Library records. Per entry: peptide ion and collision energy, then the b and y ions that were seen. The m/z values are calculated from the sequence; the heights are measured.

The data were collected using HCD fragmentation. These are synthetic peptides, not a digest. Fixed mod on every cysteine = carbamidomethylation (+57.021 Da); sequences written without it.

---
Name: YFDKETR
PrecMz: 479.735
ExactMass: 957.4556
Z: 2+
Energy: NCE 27
mzs: [175.119, 267.156, 276.167, 311.139, 324.669, 398.203, 405.209, 426.166, 533.304, 554.261, 648.331, 683.304, 784.351, 795.400]
intensities: [5, 2, 10, 15, 14, 49, 13, 7, 24, 2, 100, 3, 1, 23]
label: ["y1", "y4^2+", "y2", "b2", "y5^2+", "y6^2+", "y3", "b3", "y4", "b4", "y5", "b5", "b6", "y6"]

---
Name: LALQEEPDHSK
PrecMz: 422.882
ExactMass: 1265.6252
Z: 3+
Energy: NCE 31
mzs: [147.113, 185.128, 234.145, 292.145, 298.213, 371.204, 426.271, 485.217, 486.231, 541.759, 555.314, 577.278, 583.283, 712.326, 841.369, 969.427]
intensities: [23, 46, 13, 25, 5, 40, 5, 13, 13, 12, 7, 7, 100, 19, 45, 13]
label: ["y1", "b2", "y2", "y5^2+", "b3", "y3", "b4", "y8^2+", "y4", "y9^2+", "b5", "y10^2+", "y5", "y6", "y7", "y8"]

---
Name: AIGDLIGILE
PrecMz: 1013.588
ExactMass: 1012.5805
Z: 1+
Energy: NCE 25
mzs: [242.150, 357.177, 374.229, 470.261, 544.334, 583.345, 640.366, 657.418, 753.451, 829.467]
intensities: [5, 24, 4, 65, 31, 48, 100, 9, 77, 4]
label: ["b3", "b4", "y3", "b5", "y5", "b6", "b7", "y6", "b8", "y8"]

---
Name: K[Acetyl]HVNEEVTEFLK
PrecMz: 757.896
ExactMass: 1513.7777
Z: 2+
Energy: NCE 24
mzs: [147.113, 260.197, 308.172, 407.240, 439.722, 490.246, 521.283, 536.308, 554.767, 628.301, 637.356, 650.326, 672.843, 684.843, 736.424, 779.368, 865.467, 878.437, 979.484, 994.509, 1108.552, 1207.620, 1255.595, 1344.679, 1368.679]
intensities: [18, 17, 100, 37, 1, 4, 9, 7, 12, 9, 14, 12, 74, 4, 9, 12, 13, 16, 6, 12, 85, 89, 27, 4, 19]
label: ["y1", "y2", "b2", "b3", "b7^2+", "b8^2+", "b4", "y4", "b9^2+", "b10^2+", "y5", "b5", "y11^2+", "b11^2+", "y6", "b6", "y7", "b7", "b8", "y8", "y9", "y10", "b10", "y11", "b11"]

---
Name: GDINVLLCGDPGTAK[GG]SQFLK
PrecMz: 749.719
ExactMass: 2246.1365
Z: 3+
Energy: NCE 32
mzs: [147.113, 173.056, 260.197, 286.140, 400.183, 407.265, 432.751, 499.251, 535.324, 547.304, 595.830, 612.335, 622.356, 653.344, 681.854, 725.419, 761.870, 818.412, 864.494, 874.954, 885.450, 924.488, 935.531, 1036.579, 1093.600, 1190.653, 1305.680, 1362.701, 1522.732]
intensities: [18, 6, 10, 22, 23, 11, 3, 37, 5, 2, 92, 11, 33, 5, 4, 4, 25, 15, 18, 13, 4, 3, 21, 13, 16, 100, 8, 15, 9]
label: ["y1", "b2", "y2", "b3", "b4", "y3", "y6^2+", "b5", "y4", "y9^2+", "y10^2+", "b6", "y5", "y11^2+", "y12^2+", "b7", "y13^2+", "y14^2+", "y6", "y15^2+", "b8", "y16^2+", "y7", "y8", "y9", "y10", "y11", "y12", "y13"]

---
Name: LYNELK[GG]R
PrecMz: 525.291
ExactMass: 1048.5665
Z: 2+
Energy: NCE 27
mzs: [175.119, 277.155, 387.217, 391.198, 417.257, 468.749, 520.240, 530.341, 659.383, 773.426, 936.490]
intensities: [6, 18, 6, 5, 9, 18, 3, 17, 17, 100, 21]
label: ["y1", "b2", "y5^2+", "b3", "y2", "y6^2+", "b4", "y3", "y4", "y5", "y6"]

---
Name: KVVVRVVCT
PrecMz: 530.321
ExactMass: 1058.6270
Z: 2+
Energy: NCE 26
mzs: [120.066, 228.171, 280.096, 327.239, 379.165, 390.776, 426.307, 470.792, 582.409, 634.334, 681.477, 733.403, 780.545, 832.471, 931.539]
intensities: [8, 23, 39, 9, 4, 5, 4, 46, 4, 11, 5, 23, 20, 100, 54]
label: ["y1", "b2", "y2", "b3", "y3", "b7^2+", "b4", "b8^2+", "b5", "y5", "b6", "y6", "b7", "y7", "y8"]

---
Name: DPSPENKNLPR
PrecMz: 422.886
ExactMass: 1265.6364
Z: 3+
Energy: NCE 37
mzs: [175.119, 213.087, 272.172, 300.119, 314.200, 371.222, 385.256, 435.743, 484.270, 499.299, 527.786, 627.394, 741.437, 870.479, 967.532]
intensities: [45, 27, 99, 14, 3, 12, 58, 3, 42, 100, 15, 34, 73, 54, 8]
label: ["y1", "b2", "y2", "b3", "y5^2+", "y6^2+", "y3", "y7^2+", "y8^2+", "y4", "y9^2+", "y5", "y6", "y7", "y8"]

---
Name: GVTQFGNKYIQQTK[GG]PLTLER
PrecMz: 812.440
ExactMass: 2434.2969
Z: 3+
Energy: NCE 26
mzs: [157.097, 175.119, 258.145, 417.246, 485.788, 533.272, 618.822, 728.430, 733.375, 952.023, 970.568, 995.495, 1025.558, 1071.616, 1089.587, 1108.579, 1140.111, 1199.674, 1236.637, 1327.733]
intensities: [6, 7, 7, 6, 9, 8, 6, 100, 5, 37, 18, 13, 41, 22, 8, 18, 11, 14, 9, 14]
label: ["b2", "y1", "b3", "y3", "y7^2+", "b5", "b11^2+", "y6", "b13^2+", "y15^2+", "y7", "b9", "y16^2+", "y8", "y17^2+", "b10", "y18^2+", "y9", "b11", "y10"]

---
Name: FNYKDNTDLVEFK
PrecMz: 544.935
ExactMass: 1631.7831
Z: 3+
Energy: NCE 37
mzs: [147.113, 262.119, 294.181, 423.224, 425.182, 442.201, 522.292, 604.812, 635.376, 668.304, 670.312, 686.343, 743.365, 750.403, 782.347, 851.451, 965.494, 998.421, 1080.521, 1208.616]
intensities: [44, 31, 100, 34, 5, 2, 36, 10, 27, 4, 2, 3, 2, 16, 3, 3, 7, 5, 16, 5]
label: ["y1", "b2", "y2", "y3", "b3", "b7^2+", "y4", "y10^2+", "y5", "b5", "b11^2+", "y11^2+", "y12^2+", "y6", "b6", "y7", "y8", "b8", "y9", "y10"]

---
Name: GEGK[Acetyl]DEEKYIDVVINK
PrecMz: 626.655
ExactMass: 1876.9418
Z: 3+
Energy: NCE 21
mzs: [147.113, 187.071, 244.093, 261.156, 374.240, 400.747, 414.198, 458.206, 473.308, 482.279, 529.225, 539.738, 546.327, 572.377, 596.280, 610.848, 653.794, 658.268, 675.369, 687.404, 703.328, 732.883, 752.862, 787.310, 800.488, 809.404, 817.935, 846.446, 915.405, 963.551, 1078.469]
intensities: [2, 19, 2, 5, 7, 5, 6, 1, 11, 3, 2, 15, 4, 10, 23, 6, 15, 1, 5, 53, 9, 27, 6, 3, 11, 2, 7, 100, 5, 3, 11]
label: ["y1", "b2", "b3", "y2", "y3", "y7^2+", "b4", "b8^2+", "y4", "y8^2+", "b5", "b9^2+", "y9^2+", "y5", "b10^2+", "y10^2+", "b11^2+", "b6", "y11^2+", "y6", "b12^2+", "y12^2+", "b13^2+", "b7", "y7", "b14^2+", "y13^2+", "y14^2+", "b8", "y8", "b9"]

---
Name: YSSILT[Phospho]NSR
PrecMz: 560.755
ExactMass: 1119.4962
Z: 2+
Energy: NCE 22
mzs: [175.119, 251.103, 262.151, 338.135, 376.194, 392.192, 435.708, 451.219, 479.224, 557.208, 564.303, 670.292, 783.376, 870.408, 957.440]
intensities: [5, 61, 9, 10, 11, 4, 34, 14, 17, 31, 10, 66, 23, 100, 32]
label: ["y1", "b2", "y2", "b3", "y3", "y6^2+", "y7^2+", "b4", "y8^2+", "y4", "b5", "y5", "y6", "y7", "y8"]

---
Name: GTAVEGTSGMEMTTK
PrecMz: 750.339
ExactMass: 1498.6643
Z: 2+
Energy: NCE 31
mzs: [147.113, 159.076, 230.114, 248.160, 329.182, 349.208, 458.225, 480.249, 586.252, 609.291, 740.332, 797.353, 884.385, 985.433, 1042.454, 1171.497, 1270.565, 1341.603]
intensities: [12, 10, 26, 13, 14, 25, 5, 26, 2, 15, 8, 39, 43, 21, 100, 83, 12, 4]
label: ["y1", "b2", "b3", "y2", "b4", "y3", "b5", "y4", "y11^2+", "y5", "y6", "y7", "y8", "y9", "y10", "y11", "y12", "y13"]